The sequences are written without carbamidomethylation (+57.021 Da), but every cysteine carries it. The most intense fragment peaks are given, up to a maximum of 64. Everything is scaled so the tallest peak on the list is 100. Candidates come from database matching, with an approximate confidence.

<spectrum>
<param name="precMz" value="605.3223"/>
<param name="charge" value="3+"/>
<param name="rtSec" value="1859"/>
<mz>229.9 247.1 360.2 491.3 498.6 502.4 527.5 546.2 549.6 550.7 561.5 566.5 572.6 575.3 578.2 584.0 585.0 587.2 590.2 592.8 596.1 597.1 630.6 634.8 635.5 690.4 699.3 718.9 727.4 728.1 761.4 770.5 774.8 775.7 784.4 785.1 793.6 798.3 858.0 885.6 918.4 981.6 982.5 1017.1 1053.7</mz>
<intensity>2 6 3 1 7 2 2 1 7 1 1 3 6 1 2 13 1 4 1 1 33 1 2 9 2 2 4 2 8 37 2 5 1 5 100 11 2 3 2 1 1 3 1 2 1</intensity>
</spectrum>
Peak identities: y11^2 596.1, b10^2 566.5, b14^2 785.1, b13-18^2 727.4
Candidates, best first: {"DLRHTHGKGEPSRPAR": "90%"}
Calculated monoisotopic mass: 1812.9456 Da; Matched intensity: 18%; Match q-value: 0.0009; Measured neutral mass: 1812.945 Da

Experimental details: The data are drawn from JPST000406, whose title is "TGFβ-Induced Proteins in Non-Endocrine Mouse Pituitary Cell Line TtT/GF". Sample species: Mus musculus. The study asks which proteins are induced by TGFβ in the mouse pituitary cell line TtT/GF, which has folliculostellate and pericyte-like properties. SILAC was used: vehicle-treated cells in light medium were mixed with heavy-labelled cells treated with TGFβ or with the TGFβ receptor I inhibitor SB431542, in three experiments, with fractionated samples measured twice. Experimental condition: strain: TtT/GF; material: cultured cells; silac mix: vehicle (light) and SB431542 TGFβ receptor I inhibitor (heavy); fraction: fraction 9. Digestion of the proteins employed trypsin. The data come from LTQ Orbitrap. Fragment masses are of low resolution, good to about 0.5 m/z.